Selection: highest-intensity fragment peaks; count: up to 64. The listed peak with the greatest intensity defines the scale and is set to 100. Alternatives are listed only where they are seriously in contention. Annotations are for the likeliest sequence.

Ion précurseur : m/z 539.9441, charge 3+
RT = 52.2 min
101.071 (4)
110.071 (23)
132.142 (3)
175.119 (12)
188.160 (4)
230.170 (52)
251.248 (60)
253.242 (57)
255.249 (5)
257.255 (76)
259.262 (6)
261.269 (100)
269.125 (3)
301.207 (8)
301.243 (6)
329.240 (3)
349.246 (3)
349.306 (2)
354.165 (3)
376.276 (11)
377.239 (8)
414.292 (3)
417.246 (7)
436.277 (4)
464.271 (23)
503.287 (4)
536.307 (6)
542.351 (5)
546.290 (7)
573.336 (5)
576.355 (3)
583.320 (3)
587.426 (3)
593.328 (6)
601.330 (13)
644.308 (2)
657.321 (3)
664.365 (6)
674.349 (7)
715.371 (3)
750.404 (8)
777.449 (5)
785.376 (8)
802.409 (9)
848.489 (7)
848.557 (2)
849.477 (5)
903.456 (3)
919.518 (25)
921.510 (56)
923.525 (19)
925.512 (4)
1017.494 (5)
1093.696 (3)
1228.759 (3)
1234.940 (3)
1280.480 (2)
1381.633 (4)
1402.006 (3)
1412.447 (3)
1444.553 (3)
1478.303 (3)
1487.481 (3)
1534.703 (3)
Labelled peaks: [(175.119, "y1"), (417.246, "y3"), (546.290, "y4"), (674.349, "y5"), (802.409, "y6"), (903.456, "y7"), (1017.494, "y8"), (377.239, "b1"), (464.271, "b2"), (601.330, "b3"), (715.371, "b4"), (657.321, "y5-NH3"), (785.376, "y6-NH3"), (583.320, "b3-H2O"), (349.246, "a1"), (436.277, "a2"), (573.336, "a3"), (101.071, "imm. Q"), (110.071, "imm. H"), (230.170, "intact tag")]
Call: [TMT6plex]-FSHNTQQELER
Probability correct: 99%
PTMs: a TMT 6/10/11-plex tag on the N-terminus; Molecular formula: C66[13C]4H109N20[15N]O23; Calculated monoisotopic mass: 1616.8110 Da; Mass error: -0.3 ppm; Matched intensity: 27%; Backbone bonds with an ion: 9 of 10; Neutral mass: 1616.810 Da

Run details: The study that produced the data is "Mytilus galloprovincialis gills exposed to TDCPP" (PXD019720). Sample organism: Mytilus galloprovincialis. Sample details: run type: fraction series; material: gills; mixed conditions: control, solvent control (acetone) and TDCPP 10 µg/L at 7 and 28 days; extract: high pH reversed-phase peptide fraction; fraction: fraction 5. The digest was prepared with trypsin. These spectra were measured on LTQ Orbitrap Elite.